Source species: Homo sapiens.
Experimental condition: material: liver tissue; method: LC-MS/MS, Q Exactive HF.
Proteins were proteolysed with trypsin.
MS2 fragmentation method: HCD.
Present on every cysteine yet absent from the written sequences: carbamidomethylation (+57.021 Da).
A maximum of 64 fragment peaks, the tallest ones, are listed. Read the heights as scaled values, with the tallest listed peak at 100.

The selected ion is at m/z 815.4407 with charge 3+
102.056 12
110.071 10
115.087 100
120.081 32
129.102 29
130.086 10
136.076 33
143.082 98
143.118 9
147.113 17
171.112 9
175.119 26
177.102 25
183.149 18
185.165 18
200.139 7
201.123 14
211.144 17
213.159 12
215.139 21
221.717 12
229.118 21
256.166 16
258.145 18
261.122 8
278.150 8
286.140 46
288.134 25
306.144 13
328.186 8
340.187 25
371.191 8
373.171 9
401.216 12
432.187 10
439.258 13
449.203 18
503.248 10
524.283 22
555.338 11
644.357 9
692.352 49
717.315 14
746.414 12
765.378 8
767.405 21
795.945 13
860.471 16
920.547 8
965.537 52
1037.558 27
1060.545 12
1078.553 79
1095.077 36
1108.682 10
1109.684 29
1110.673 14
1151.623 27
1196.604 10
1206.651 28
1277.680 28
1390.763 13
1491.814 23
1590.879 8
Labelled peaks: 175.119 (y1 +R); 524.283 (y4 +SYV); 767.405 (y6 +KD); 1078.553 (y9 +PVD); 1206.651 (y10 +K); 1277.680 (y11 +A); 1390.763 (y12 +L); 1491.814 (y13 +T); 746.414 (y13++); 1590.879 (y14 +V); 795.945 (y14++); 860.471 (y15++ +E); 965.537 (y17++ +PI); 1037.558 (y19++ +GS); 1095.077 (y20++ +D); 1151.623 (y21++ +L); 143.082 (b1 +[Carbamyl]-V); 256.166 (b2 +L); 371.191 (b3 +D); 1060.545 (y9-H2O); 115.087 (a1); 183.149 (int PI-CO); 200.139 (int AK); 201.123 (int VT); 211.144 (int PI); 215.139 (int TL); 229.118 (int LD); 286.140 (int LDG); 340.187 (int PIE); 373.171 (int LDGS); 439.258 (int PIEV); 102.056 (imm. E); 136.076 (imm. Y)
Matches:
#1 [Carbamyl]-VLDGSPIEVTLAKPVDKDSYVR	0.99
PTMs: carbamylation on the N-terminus; Calculated mass: 2443.2959 Da; Precursor mass error: +1.8 ppm; Stretches of unproven order: G4-S5, P6-I7, P14-D16, K17-D18, S19-V21